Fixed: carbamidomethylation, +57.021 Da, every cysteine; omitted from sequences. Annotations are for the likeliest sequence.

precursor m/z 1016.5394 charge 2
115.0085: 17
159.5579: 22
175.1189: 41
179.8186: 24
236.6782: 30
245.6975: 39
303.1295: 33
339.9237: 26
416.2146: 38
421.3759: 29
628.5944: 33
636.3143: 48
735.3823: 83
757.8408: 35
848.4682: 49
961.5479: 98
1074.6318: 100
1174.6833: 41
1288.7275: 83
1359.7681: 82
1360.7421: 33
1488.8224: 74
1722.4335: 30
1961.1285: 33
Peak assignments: 175.1189 = y1 +R, 636.3143 = y5, 735.3823 = y6 +V, 848.4682 = y7 +L, 961.5479 = y8 +L, 1074.6318 = y9 +I, 1288.7275 = y11 +DV, 1359.7681 = y12 +A, 1488.8224 = y13 +E, 303.1295 = b3 +TSN, 416.2146 = b4 +L
Putative IDs: {"TSNLQEADVILLVTCSIR": "99%"}
PTMs: only the fixed ones; Monoisotopic mass: 2031.0670 Da; Explained intensity: 65%; Bond coverage: 11 of 17; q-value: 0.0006; Precursor neutral mass: 2031.064 Da

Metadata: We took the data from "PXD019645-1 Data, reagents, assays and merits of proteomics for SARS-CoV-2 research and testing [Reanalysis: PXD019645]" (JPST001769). enzyme=trypsin. The instrument used was Orbitrap Fusion Lumos.